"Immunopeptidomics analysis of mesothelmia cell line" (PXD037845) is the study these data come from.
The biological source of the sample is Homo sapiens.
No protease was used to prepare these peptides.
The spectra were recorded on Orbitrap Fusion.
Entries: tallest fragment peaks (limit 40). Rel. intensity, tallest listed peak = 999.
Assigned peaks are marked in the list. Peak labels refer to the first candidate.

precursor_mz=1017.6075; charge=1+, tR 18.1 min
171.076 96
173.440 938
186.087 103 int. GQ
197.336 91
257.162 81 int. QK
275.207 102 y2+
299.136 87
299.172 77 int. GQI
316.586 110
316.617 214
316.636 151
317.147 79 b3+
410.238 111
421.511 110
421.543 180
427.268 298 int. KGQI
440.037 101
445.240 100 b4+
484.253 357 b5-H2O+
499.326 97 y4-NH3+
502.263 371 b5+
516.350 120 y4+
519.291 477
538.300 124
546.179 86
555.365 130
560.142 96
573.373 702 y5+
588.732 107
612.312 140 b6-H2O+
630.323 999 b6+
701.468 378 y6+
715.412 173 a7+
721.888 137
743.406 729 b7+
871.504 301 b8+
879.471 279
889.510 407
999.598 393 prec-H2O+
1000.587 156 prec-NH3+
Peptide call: STQKGQIKK [99%]
Mods: none; Chemical formula: C43H80N14O14; Theoretical neutral mass: 1016.5978 Da; Precursor mass error: +2.3 ppm; Intensity explained: 59%; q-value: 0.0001; Protein match: SHC SH2 domain-binding protein 1 (SHCBP1, Q8NEM2); Residues: 622-630; Protein's organism: Homo sapiens; Precursor neutral mass: 1016.600 Da